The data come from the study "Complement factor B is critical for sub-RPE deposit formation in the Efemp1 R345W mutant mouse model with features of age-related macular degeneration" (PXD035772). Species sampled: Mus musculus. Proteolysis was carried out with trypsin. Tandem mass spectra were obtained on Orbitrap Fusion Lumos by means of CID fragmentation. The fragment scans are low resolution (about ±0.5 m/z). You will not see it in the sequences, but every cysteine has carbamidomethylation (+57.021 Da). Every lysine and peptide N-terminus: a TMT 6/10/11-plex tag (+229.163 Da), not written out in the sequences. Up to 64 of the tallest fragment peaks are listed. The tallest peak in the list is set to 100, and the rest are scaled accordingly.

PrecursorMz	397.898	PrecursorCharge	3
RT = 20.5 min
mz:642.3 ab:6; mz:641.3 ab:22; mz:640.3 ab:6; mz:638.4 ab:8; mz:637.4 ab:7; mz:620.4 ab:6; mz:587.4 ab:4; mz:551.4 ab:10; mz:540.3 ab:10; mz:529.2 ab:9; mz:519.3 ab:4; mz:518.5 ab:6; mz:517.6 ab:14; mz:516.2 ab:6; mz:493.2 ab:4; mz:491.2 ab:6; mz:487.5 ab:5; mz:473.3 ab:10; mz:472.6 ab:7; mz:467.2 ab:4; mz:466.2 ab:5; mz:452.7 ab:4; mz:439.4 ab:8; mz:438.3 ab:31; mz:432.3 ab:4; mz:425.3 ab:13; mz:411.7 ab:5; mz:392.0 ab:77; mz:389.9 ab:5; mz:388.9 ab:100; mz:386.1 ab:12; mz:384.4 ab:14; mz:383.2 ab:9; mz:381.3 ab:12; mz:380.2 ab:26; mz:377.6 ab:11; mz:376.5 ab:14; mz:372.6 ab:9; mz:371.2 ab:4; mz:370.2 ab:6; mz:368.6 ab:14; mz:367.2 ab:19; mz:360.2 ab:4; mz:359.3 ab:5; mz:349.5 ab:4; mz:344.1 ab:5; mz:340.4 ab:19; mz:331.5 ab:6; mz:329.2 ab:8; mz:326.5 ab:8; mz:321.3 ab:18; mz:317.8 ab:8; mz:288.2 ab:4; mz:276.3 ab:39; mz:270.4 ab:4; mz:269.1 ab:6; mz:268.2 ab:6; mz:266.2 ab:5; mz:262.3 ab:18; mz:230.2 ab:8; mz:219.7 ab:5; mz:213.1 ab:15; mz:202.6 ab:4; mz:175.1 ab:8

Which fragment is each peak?
* 175.1 = y1+ +R
* 288.2 = y2+ +L
* 425.3 = y3+ +H
* 213.1 = y3++
* 540.3 = y4+ +D
* 641.3 = y5+ +T
* 321.3 = y5++
* 367.2 = b1+ +H
* 438.3 = b2+ +A
* 551.4 = b3+ +L
* 384.4 = b5++ +TD
* 276.3 = b3++ or y7+++
* 392.0 = p-H2O+++
* 439.4 = b2+ isotope
* 642.3 = y5+ isotope

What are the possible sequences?
1. HALTDHLR, probability 99%